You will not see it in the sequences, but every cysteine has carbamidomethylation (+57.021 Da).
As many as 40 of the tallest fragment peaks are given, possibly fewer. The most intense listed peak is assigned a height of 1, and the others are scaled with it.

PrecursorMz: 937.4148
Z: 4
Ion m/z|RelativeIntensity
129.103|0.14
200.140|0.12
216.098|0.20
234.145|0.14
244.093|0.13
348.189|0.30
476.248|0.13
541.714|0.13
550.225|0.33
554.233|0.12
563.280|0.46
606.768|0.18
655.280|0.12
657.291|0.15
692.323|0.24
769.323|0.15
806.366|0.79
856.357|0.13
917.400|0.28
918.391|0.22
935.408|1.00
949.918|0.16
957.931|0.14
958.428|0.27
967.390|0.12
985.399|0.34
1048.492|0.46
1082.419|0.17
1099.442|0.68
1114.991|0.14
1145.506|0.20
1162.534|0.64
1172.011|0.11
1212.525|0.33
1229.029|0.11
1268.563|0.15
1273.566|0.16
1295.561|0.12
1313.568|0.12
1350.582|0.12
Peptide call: NTSNHTNSENLTGNSTKN[Deamidated]PSENNQNLENESQNSK
Est. probability: 45%
Runners-up: NTSNHTNSENLTGN[Deamidated]STKNPSENNQNLENESQNSK (confidence 35%); NTSNHTNSENLTGNSTKNPSEN[Deamidated]NQNLENESQNSK (confidence 15%)
Observed mass: 3745.630 Da
Labelled peaks (first sequence): 129.103 [y1-H2O], 216.098 [b2], 234.145 [y2], 244.093 [int. EN], 348.189 [y3], 476.248 [y4], 541.714 [b10-NH3^2], 550.225 [b10^2], 554.233 [b5], 563.280 [y5], 606.768 [b11^2], 655.280 [b6], 657.291 [b12^2], 692.323 [y6], 769.323 [b7], 806.366 [y7], 856.357 [b8], 917.400 [y8-H2O], 918.391 [y8-H2O isotope], 935.408 [y8], 949.918 [b18-NH3^2], 958.428 [b18^2], 967.390 [b9-H2O], 985.399 [b9], 1048.492 [y9], 1082.419 [b10-NH3], 1099.442 [b10], 1114.991 [b21^2], 1145.506 [y10-NH3], 1162.534 [y10], 1172.011 [b22^2], 1212.525 [b11], 1229.029 [b23^2], 1273.566 [y11-NH3], 1295.561 [b12-H2O], 1313.568 [b12]

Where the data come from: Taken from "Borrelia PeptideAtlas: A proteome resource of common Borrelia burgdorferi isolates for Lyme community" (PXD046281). The sample derives from Borreliella burgdorferi. Experimental condition: run type: fraction series; strain: B31-5A4; extract: total proteome, high pH reversed-phase fractionation; fraction: fraction 7.